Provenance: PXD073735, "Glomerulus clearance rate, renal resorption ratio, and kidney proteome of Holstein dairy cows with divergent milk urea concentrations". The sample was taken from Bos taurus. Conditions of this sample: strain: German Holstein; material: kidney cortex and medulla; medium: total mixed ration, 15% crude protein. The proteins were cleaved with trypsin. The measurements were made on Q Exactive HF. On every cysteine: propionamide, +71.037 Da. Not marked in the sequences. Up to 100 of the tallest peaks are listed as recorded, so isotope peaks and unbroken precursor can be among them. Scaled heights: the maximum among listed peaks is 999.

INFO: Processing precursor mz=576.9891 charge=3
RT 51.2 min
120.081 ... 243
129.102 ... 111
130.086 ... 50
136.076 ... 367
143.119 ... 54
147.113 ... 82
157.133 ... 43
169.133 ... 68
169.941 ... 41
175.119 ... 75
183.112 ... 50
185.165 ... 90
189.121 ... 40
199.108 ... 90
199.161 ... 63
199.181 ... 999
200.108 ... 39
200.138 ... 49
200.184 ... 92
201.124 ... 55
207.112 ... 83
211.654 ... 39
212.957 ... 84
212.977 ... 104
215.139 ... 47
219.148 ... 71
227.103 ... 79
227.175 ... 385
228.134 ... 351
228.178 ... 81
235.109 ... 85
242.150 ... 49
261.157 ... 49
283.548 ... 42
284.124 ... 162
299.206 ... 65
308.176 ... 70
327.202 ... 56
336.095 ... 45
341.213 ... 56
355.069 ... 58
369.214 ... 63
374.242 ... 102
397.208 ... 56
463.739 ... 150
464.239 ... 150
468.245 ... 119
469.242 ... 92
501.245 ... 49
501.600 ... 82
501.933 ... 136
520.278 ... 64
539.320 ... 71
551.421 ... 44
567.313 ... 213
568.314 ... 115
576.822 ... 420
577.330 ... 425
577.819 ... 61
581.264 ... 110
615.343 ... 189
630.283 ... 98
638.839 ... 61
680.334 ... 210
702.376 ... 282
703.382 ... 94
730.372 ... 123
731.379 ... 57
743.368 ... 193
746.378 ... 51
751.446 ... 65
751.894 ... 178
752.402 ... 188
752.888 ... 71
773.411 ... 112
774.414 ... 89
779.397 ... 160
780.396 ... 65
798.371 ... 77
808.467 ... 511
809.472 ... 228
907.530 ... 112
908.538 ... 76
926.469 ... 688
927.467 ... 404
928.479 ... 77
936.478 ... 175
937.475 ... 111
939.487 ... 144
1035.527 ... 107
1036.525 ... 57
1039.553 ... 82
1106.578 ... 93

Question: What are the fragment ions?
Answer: 199.181 = a2 | 227.175 = b2 | 136.076 = immonium Y | 702.376 = y6 | 567.313 = internal PEGLAV | 615.343 = y5 | 752.402 = y14^2+ isotope | 751.894 = y14^2+ | 936.478 = y8 | 284.124 = internal PEG | 501.933 = y14^3+ isotope | 468.245 = internal PEGLA | 568.314 = internal PEGLAV isotope | 773.411 = y7 | 937.475 = y8 isotope | 129.102 = y1-H2O | 703.382 = y6 isotope | 1106.578 = y10 | 469.242 = internal PENK | 200.184 = a2 isotope | 774.414 = y7 isotope | 147.113 = y1 | 501.600 = y14^3+ | 228.178 = b2 isotope | 308.176 = y5^2+ | 638.839 = y12^2+ | 397.208 = internal LPEG | 130.086 = y1-NH3 | 242.150 = internal GLA

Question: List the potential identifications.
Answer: LLPEGLAVYASPENKK
Certainty: confident
Could also be: none close
Apparently also in the isolation window: AYEAQTEPVLEYYR/3 at m/z 577.94, with 175.119 = y1 | 235.109 = b2 | 501.245 = y3 | 630.283 = y4 | 743.368 = y5 | 939.487 = y7